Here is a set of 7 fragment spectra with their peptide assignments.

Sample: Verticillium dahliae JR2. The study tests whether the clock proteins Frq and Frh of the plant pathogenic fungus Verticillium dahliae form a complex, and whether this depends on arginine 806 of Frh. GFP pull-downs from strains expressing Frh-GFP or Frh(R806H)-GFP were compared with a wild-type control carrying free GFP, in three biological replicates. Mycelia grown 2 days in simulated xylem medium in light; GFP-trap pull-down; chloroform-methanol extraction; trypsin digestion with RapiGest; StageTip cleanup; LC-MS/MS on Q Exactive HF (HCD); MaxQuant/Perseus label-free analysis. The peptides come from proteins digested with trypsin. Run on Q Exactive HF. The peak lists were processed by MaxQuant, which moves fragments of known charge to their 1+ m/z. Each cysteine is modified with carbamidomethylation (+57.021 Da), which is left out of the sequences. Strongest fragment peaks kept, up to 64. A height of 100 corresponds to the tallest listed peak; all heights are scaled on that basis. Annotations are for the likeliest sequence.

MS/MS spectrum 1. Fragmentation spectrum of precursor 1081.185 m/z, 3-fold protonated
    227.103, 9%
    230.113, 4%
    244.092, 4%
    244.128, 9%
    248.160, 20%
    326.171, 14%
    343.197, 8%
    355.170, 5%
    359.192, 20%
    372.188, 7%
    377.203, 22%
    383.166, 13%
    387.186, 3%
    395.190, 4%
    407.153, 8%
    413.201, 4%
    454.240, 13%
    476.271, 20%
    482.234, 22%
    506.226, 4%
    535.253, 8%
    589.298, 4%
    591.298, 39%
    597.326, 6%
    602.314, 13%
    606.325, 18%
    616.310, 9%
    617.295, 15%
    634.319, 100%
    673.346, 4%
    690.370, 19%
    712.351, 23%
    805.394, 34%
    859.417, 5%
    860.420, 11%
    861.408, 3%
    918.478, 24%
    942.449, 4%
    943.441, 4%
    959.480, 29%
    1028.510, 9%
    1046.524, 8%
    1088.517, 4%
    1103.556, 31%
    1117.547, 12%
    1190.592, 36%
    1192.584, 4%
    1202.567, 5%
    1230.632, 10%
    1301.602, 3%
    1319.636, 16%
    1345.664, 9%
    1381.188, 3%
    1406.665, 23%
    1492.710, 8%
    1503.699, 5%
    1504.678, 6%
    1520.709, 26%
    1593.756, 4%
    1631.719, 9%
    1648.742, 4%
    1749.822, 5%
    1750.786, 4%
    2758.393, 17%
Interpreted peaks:
m/z 248.160: y2
m/z 377.203: y3
m/z 476.271: y4
m/z 591.298: y5
m/z 690.370: y6
m/z 805.394: y7
m/z 918.478: y8
m/z 1103.556: y10
m/z 1190.592: y11
m/z 1319.636: y12
m/z 1406.665: y13
m/z 1520.709: y14
m/z 1648.742: y15
m/z 1749.822: y16
m/z 244.128: b2
m/z 372.188: b3
m/z 535.253: b4
m/z 634.319: b5
m/z 860.420: b7
m/z 959.480: b8
m/z 1046.524: b9
m/z 1117.547: b10
m/z 1230.632: b11
m/z 1345.664: b12
m/z 673.346: b12^2
m/z 1492.710: b13
m/z 1593.756: b14
m/z 861.408: b15^2
m/z 359.192: y3-H2O
m/z 1301.602: y12-H2O
m/z 1503.699: y14-NH3
m/z 1631.719: y15-NH3
m/z 227.103: b2-NH3
m/z 616.310: b5-H2O
m/z 617.295: b5-NH3
m/z 942.449: b8-NH3
m/z 1028.510: b9-H2O
m/z 606.325: a5
m/z 230.113: TQ internal
m/z 244.092: DQ internal
m/z 326.171: VPE internal
m/z 387.186: EVSA internal
m/z 407.153: DQY internal
m/z 413.201: PEVS internal
m/z 506.226: DQYV internal
m/z 597.326: PEVSAL internal
Shortlist:
1. KDQYVPEVSALDFTQNSESGQLDVDVETK (confidence 99%)
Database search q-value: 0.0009
Order not shown by the fragments: K1-D2, P6-E7, G20-Q21, T28-K29

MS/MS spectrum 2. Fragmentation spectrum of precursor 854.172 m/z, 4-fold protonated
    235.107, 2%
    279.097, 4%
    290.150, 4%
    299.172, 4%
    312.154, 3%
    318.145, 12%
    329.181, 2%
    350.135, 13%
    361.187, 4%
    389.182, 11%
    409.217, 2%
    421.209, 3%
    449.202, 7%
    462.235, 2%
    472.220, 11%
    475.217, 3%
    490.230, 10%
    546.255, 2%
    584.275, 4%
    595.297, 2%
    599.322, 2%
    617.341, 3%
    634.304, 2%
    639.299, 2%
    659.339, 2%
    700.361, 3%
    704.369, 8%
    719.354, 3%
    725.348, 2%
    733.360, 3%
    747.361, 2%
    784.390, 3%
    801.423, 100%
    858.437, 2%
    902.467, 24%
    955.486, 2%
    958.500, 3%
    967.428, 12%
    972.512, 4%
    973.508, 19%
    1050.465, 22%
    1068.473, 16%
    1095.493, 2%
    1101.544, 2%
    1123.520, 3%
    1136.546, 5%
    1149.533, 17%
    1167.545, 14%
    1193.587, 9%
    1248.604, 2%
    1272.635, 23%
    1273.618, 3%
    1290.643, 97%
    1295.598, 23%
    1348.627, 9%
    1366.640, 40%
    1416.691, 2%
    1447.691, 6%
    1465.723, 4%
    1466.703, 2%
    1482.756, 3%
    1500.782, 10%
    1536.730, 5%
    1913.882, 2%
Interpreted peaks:
m/z 617.341: y5
m/z 704.369: y6
m/z 801.423: y7
m/z 902.467: y8
m/z 973.508: y9
m/z 1193.587: y11
m/z 1290.643: y12
m/z 1500.782: y14
m/z 409.217: b4
m/z 595.297: b5
m/z 967.428: b9
m/z 1068.473: b10
m/z 1167.545: b11
m/z 584.275: b11^2
m/z 1295.598: b12
m/z 1366.640: b13
m/z 1465.723: b14
m/z 733.360: b14^2
m/z 1536.730: b15
m/z 1913.882: b18
m/z 599.322: y5-H2O
m/z 784.390: y7-NH3
m/z 955.486: y9-H2O
m/z 1272.635: y12-H2O
m/z 1273.618: y12-NH3
m/z 1482.756: y14-H2O
m/z 475.217: b9-H2O^2
m/z 1050.465: b10-H2O
m/z 1149.533: b11-H2O
m/z 639.299: b12-H2O^2
m/z 1348.627: b13-H2O
m/z 1447.691: b14-H2O
m/z 235.107: AY internal
m/z 279.097: YD internal
m/z 299.172: VQA internal
m/z 312.154: DVP internal
m/z 318.145: PGY internal
m/z 329.181: TVQ internal
m/z 350.135: AYD internal
m/z 389.182: PGYA internal
m/z 449.202: VAYD internal
m/z 490.230: PGYAT internal
Shortlist:
1. SIAHWEGGETVQAVAYDVPIPGYATPSTNNLR (confidence 99%)
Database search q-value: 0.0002
Order not shown by the fragments: S1-H4, E6-E9, Y16-V18, P19-I20, G22-Y23, T28-R32

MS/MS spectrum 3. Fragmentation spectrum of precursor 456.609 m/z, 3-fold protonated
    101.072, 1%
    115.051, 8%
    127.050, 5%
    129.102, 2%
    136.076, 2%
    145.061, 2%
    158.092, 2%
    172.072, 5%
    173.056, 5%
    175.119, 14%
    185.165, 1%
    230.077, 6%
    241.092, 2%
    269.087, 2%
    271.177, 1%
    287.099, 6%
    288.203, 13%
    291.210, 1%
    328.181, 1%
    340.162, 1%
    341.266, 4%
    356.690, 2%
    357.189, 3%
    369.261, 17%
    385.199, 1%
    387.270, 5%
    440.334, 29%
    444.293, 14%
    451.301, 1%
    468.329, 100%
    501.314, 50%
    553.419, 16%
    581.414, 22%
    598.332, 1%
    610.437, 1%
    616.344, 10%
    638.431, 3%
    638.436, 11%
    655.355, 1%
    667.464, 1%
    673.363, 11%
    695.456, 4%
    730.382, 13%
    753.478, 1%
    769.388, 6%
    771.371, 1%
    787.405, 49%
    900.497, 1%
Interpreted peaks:
m/z 175.119: y1
m/z 288.203: y2
m/z 387.270: y3
m/z 444.293: y4
m/z 501.314: y5
m/z 616.344: y6
m/z 673.363: y7
m/z 730.382: y8
m/z 787.405: y9
m/z 900.497: y10
m/z 369.261: b3
m/z 468.329: b4
m/z 581.414: b5
m/z 291.210: b5^2
m/z 638.436: b6
m/z 695.456: b7
m/z 158.092: y1-NH3
m/z 271.177: y2-NH3
m/z 598.332: y6-H2O
m/z 655.355: y7-H2O
m/z 328.181: y7-H2O^2
m/z 356.690: y8-H2O^2
m/z 769.388: y9-H2O
m/z 385.199: y9-H2O^2
m/z 451.301: b4-NH3
m/z 341.266: a3
m/z 440.334: a4
m/z 553.419: a5
m/z 610.437: a6
m/z 667.464: a7
m/z 115.051: GG internal
m/z 145.061: GD-CO internal
m/z 172.072: GGG internal
m/z 173.056: GD internal
m/z 230.077: GGD internal
m/z 287.099: GGGD internal
Shortlist:
1. RVLVIGGGDGGVLR (confidence 99%)
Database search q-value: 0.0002
Order not shown by the fragments: R1-L3

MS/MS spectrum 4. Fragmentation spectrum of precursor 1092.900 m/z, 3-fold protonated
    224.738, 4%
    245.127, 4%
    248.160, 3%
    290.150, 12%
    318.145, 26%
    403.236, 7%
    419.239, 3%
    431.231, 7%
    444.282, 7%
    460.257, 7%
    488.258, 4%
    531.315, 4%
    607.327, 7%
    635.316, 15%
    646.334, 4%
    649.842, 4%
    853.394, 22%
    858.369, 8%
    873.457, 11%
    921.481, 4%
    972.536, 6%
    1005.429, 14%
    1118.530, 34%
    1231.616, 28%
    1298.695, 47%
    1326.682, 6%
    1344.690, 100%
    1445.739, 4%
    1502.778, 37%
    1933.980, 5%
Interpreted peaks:
m/z 248.160: y2
m/z 444.282: y4
m/z 531.315: y5
m/z 646.334: y6
m/z 873.457: y8
m/z 972.536: y9
m/z 1298.695: y13
m/z 649.842: y13^2
m/z 1445.739: y14
m/z 1502.778: y15
m/z 858.369: b8
m/z 1005.429: b9
m/z 1118.530: b10
m/z 1231.616: b11
m/z 1344.690: b12
m/z 1326.682: b12-H2O
m/z 245.127: FP internal
m/z 318.145: PGY internal
m/z 431.231: LPGY internal
m/z 635.316: PGYIGF internal
Shortlist:
1. HGGLTYNDFLLLPGYIGFPASAVNLDSPVTK (confidence 90%)
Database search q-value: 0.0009
Order not shown by the fragments: H1-D8, P13-I16, P19-A22, N24-L25, P28-V29, T30-K31

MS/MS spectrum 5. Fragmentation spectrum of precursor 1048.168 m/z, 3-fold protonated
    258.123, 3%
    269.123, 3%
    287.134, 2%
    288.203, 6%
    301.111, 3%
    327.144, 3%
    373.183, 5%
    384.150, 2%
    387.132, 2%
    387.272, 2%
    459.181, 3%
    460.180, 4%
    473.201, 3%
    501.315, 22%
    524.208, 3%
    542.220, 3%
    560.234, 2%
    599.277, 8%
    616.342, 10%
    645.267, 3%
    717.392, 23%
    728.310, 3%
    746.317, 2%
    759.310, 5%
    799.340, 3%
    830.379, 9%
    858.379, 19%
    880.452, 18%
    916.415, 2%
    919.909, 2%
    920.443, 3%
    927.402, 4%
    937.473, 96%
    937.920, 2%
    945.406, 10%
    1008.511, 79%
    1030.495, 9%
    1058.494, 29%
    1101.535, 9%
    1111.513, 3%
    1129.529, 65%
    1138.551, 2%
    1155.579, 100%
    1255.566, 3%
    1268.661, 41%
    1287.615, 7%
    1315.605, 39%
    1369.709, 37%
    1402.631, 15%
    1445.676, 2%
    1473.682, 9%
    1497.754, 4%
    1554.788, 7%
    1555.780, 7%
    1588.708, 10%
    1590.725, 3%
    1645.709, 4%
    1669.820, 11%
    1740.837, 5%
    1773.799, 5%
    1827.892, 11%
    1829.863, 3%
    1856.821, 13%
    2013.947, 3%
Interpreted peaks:
m/z 288.203: y2
m/z 387.272: y3
m/z 501.315: y4
m/z 616.342: y5
m/z 717.392: y6
m/z 880.452: y7
m/z 937.473: y8
m/z 1008.511: y9
m/z 1155.579: y10
m/z 1268.661: y11
m/z 1369.709: y12
m/z 1497.754: y13
m/z 1554.788: y14
m/z 1669.820: y15
m/z 1740.837: y16
m/z 1827.892: y17
m/z 2013.947: y18
m/z 373.183: b3
m/z 599.277: b5
m/z 759.310: b6
m/z 858.379: b7
m/z 945.406: b8
m/z 1058.494: b9
m/z 1129.529: b10
m/z 1315.605: b11
m/z 1402.631: b12
m/z 1473.682: b13
m/z 1588.708: b14
m/z 1645.709: b15
m/z 1773.799: b16
m/z 937.920: b17^2
m/z 920.443: y8-NH3
m/z 1138.551: y10-NH3
m/z 927.402: b8-H2O
m/z 1111.513: b10-H2O
m/z 1856.821: b17-H2O
m/z 1255.566: b23-NH3^2
m/z 830.379: a7
m/z 1030.495: a9
m/z 1101.535: a10
m/z 1287.615: a11
m/z 1445.676: a13
m/z 258.123: AW internal
m/z 269.123: GQT-H2O internal
m/z 287.134: GQT internal
m/z 301.111: DGQ internal
m/z 387.132: PEC internal
m/z 460.180: WSAD internal
m/z 1555.780: y14 M+1
Shortlist:
1. SREPECVSLAWSADGQTLFAGYTDNVIR (confidence 99%)
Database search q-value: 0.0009
Order not shown by the fragments: S1-E3, P4-E5, I27-R28

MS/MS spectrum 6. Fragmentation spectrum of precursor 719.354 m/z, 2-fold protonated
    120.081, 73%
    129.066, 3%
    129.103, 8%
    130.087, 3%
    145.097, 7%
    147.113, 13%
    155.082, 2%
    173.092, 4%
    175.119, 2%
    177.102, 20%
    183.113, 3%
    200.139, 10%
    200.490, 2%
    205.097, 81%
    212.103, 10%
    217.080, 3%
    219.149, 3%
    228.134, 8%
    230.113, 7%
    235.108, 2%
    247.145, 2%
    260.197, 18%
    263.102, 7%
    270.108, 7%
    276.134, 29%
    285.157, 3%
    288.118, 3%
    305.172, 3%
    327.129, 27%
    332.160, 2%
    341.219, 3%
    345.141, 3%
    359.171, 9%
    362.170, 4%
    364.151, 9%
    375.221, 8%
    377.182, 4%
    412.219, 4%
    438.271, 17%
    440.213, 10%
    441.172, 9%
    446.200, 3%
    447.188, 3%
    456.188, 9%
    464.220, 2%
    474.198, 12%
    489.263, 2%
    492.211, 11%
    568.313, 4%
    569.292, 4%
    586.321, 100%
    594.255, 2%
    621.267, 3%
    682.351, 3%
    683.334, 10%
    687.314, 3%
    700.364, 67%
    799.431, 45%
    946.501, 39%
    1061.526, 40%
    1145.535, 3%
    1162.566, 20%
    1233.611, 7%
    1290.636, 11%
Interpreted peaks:
m/z 147.113: y1
m/z 260.197: y2
m/z 375.221: y3
m/z 489.263: y4
m/z 586.321: y5
m/z 700.364: y6
m/z 799.431: y7
m/z 946.501: y8
m/z 1061.526: y9
m/z 1162.566: y10
m/z 1233.611: y11
m/z 1290.636: y12
m/z 205.097: b2
m/z 276.134: b3
m/z 377.182: b4
m/z 492.211: b5
m/z 129.103: y1-H2O
m/z 130.087: y1-NH3
m/z 568.313: y5-H2O
m/z 569.292: y5-NH3
m/z 682.351: y6-H2O
m/z 683.334: y6-NH3
m/z 1145.535: y10-NH3
m/z 359.171: b4-H2O
m/z 474.198: b5-H2O
m/z 621.267: b6-H2O
m/z 177.102: a2
m/z 129.066: GA internal
m/z 145.097: AT-CO internal
m/z 155.082: AT-H2O internal
m/z 173.092: AT internal
m/z 212.103: NP internal
m/z 217.080: TD internal
m/z 219.149: FV-CO internal
m/z 230.113: GAT internal
m/z 235.108: DF-CO internal
m/z 247.145: FV internal
m/z 263.102: DF internal
m/z 270.108: ATD-H2O internal
m/z 288.118: ATD internal
m/z 327.129: PND internal
m/z 345.141: GATD internal
m/z 362.170: DFV internal
m/z 364.151: TDF internal
m/z 440.213: PNDL internal
m/z 441.172: NPND internal
m/z 120.081: imm F
Shortlist:
1. FGATDFVNPNDLK (confidence 99%)
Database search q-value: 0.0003
Order not shown by the fragments: none

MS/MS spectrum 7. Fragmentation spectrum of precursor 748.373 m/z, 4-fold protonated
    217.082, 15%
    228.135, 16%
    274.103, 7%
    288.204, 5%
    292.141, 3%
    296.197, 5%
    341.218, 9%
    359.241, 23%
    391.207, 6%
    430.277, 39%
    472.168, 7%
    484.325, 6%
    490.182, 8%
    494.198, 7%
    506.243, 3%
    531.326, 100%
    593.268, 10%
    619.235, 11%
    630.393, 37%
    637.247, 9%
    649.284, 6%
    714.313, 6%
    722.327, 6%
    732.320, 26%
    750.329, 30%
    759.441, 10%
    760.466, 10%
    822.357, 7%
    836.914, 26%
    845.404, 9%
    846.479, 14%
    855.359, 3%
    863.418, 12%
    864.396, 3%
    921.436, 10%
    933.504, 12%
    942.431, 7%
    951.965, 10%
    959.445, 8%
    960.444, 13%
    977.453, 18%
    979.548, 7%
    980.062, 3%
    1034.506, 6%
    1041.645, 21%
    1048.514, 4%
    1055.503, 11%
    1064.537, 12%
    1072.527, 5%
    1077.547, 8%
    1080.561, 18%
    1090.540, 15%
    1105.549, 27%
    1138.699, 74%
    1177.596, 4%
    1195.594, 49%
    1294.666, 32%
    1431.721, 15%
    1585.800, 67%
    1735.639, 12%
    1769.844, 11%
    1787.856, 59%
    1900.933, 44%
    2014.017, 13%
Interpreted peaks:
m/z 288.204: y2
m/z 359.241: y3
m/z 430.277: y4
m/z 531.326: y5
m/z 630.393: y6
m/z 759.441: y7
m/z 846.479: y8
m/z 933.504: y9
m/z 1080.561: y10
m/z 1195.594: y11
m/z 1294.666: y12
m/z 1431.721: y13
m/z 1585.800: y15
m/z 836.914: y16^2
m/z 1787.856: y17
m/z 1900.933: y18
m/z 2014.017: y19
m/z 1064.537: y20^2
m/z 217.082: b2
m/z 274.103: b3
m/z 490.182: b5
m/z 637.247: b6
m/z 750.329: b7
m/z 863.418: b8
m/z 977.453: b9
m/z 1090.540: b10
m/z 1177.596: y11-H2O
m/z 1769.844: y17-H2O
m/z 472.168: b5-H2O
m/z 619.235: b6-H2O
m/z 732.320: b7-H2O
m/z 845.404: b8-H2O
m/z 959.445: b9-H2O
m/z 1072.527: b10-H2O
m/z 228.135: IN internal
m/z 292.141: PGH internal
m/z 341.218: LIN internal
m/z 391.207: PGHV internal
Shortlist:
1. TDGTDFLINLIDSPGHVDFSSEVTAALR (confidence 99%)
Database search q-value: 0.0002
Order not shown by the fragments: T1-D2, T4-D5, P14-G15, L27-R28